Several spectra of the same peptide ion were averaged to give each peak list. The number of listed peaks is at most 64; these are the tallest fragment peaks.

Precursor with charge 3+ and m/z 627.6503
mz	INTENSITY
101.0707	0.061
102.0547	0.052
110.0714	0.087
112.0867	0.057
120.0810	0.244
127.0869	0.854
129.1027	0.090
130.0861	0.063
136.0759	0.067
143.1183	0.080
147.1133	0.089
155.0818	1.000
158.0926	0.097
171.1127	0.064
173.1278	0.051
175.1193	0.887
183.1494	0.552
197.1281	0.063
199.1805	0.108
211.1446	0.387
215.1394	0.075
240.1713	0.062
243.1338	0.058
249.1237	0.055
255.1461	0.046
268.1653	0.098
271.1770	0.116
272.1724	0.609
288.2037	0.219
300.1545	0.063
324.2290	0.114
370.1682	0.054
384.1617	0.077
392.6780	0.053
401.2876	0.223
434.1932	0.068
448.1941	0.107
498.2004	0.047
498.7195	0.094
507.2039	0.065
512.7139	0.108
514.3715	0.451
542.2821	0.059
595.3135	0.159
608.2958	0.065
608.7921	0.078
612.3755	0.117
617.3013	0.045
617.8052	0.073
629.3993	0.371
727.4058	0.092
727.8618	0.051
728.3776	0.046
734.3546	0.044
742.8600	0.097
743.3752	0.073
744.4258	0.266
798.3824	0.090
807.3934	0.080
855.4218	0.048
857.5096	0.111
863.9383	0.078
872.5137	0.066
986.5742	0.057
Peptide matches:
1) GPIEFSNQELDDLIIR plus a sodium ion in place of a proton (+21.982 Da), site not determined: almost certain
Taxon: Escherichia coli
Marked peaks:
| m/z | ion |
|---|---|
| 101.0707 | imm Q |
| 102.0547 | imm E |
| 112.0867 | imm R-17 |
| 120.0810 | imm F |
| 127.0869 | a2 |
| 155.0818 | b2 |
| 158.0926 | y1-17 |
| 175.1193 | y1 |
| 183.1494 | PI-28 internal |
| 211.1446 | PI internal |
| 215.1394 | EL-28 internal |
| 240.1713 | a3 |
| 243.1338 | EL internal |
| 268.1653 | b3 |
| 271.1770 | y2-17 |
| 288.2037 | y2 |
| 401.2876 | y3 |
| 514.3715 | y4 |
| 612.3755 | y5-17 |
| 629.3993 | y5 |
| 727.4058 | y6-17 |
| 744.4258 | y6 |
| 798.3824 | y13-18^2 |
| 807.3934 | y13^2 |
| 855.4218 | y14-17^2 |
| 857.5096 | y7 |
| 863.9383 | y14^2 |

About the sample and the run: Material from Escherichia coli was analysed. Fragmented by HCD.